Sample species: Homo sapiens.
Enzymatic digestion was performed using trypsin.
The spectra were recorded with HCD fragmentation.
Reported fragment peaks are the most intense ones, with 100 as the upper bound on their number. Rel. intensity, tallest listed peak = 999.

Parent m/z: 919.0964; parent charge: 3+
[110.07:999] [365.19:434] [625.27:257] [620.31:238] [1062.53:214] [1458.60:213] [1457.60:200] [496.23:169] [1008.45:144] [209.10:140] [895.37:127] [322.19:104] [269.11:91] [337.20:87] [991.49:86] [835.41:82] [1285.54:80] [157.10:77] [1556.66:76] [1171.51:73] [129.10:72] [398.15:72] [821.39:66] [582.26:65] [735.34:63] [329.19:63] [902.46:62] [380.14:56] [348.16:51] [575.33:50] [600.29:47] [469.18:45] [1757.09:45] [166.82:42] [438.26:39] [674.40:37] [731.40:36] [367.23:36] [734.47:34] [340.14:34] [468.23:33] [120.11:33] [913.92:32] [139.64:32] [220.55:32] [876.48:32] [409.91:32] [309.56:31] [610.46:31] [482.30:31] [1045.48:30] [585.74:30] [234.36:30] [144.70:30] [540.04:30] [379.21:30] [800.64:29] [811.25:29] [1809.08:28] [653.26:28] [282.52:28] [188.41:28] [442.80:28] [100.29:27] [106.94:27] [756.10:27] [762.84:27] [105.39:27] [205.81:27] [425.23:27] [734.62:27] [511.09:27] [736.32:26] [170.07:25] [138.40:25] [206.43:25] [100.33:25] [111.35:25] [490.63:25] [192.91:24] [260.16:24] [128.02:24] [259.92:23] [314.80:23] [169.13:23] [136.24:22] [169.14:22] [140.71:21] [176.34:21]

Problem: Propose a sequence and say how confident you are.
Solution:
* (+43.01)-LAHMEPVVAAHVGDNYLC(+57.02)DYQGPR: 99%

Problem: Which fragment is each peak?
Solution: [(110.07, "immonium H"), (129.10, "a1+"), (157.10, "b1+"), (209.10, "internal AH"), (269.11, "internal HM"), (329.19, "y3+"), (337.20, "a3+"), (340.14, "internal AHM"), (365.19, "b3+"), (379.21, "internal VAAH"), (380.14, "internal HME-H2O"), (398.15, "internal HME"), (425.23, "internal EPVV"), (438.26, "internal PVVAA"), (468.23, "a4+"), (469.18, "internal AHME"), (496.23, "b4+"), (575.33, "internal PVVAAH"), (600.29, "b11++"), (620.31, "y5+"), (625.27, "b5+"), (735.34, "y6+"), (821.39, "b7+"), (895.37, "y7+"), (991.49, "b9+"), (1008.45, "y8+"), (1062.53, "b10+"), (1171.51, "y9+"), (1285.54, "y10+"), (1457.60, "y12+"), (1458.60, "y12+ isotope"), (1556.66, "y13+")]